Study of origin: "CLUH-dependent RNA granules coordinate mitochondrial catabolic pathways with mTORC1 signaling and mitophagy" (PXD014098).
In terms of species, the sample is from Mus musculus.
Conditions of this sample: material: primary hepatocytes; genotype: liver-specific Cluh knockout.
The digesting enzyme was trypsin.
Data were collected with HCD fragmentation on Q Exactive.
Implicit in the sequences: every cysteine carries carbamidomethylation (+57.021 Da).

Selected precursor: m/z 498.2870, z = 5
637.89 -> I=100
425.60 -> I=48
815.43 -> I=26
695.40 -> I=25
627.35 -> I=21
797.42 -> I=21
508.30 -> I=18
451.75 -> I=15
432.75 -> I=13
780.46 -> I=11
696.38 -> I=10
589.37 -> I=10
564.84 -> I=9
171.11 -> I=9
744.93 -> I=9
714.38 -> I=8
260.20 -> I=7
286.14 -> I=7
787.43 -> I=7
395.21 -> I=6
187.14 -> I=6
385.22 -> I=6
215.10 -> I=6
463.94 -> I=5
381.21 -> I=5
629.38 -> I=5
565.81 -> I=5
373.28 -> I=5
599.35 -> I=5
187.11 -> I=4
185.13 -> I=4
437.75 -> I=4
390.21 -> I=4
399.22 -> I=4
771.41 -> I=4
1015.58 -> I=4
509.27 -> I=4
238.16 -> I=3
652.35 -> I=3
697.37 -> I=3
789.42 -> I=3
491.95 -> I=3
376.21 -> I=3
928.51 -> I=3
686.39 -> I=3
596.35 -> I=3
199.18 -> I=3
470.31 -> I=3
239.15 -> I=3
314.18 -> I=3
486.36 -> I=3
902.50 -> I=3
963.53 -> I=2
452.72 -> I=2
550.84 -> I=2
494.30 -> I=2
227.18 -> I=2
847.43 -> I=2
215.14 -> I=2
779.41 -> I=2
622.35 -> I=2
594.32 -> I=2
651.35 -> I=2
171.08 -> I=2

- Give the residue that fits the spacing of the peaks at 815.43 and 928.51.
  A residue mass of 113.08, that of leucine or isoleucine (L/I), matches the observed gap of 113.08.

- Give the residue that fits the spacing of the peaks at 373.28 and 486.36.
  Gap: 113.08 | Match: leucine or isoleucine (L/I) | Residue mass: 113.08

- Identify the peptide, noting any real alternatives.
  VRELESTIAVDPGNRGIGHLLLK, probability 99%

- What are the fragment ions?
  - internal-AV, 171.11
- internal-IA, 185.13
- internal-VD-CO, 187.11
- y3²⁺, 187.14
- internal-LL-CO, 199.18
- internal-VD, 215.10
- internal-TI, 215.14
- internal-LL, 227.18
- b2-NH3, 239.15
- y2, 260.20
- internal-AVD, 286.14
- b5²⁺, 314.18
- y3, 373.28
- b3, 385.22
- b7-H2O²⁺, 399.22
- y12³⁺, 425.60
- y13³⁺, 463.94
- y4, 486.36
- y11²⁺, 589.37
- a5, 599.35
- b5, 627.35
- y12-NH3²⁺, 629.38
- y12²⁺, 637.89
- y13-H2O²⁺, 686.39
- y13²⁺, 695.40
- b6-H2O, 696.38
- b6, 714.38
- y14²⁺, 744.93
- y15²⁺, 780.46
- a7, 787.43
- b7-H2O, 797.42
- b7, 815.43
- b8, 928.51

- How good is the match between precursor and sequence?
  The m/z calculates to 498.2867, so the error is +0.7 ppm.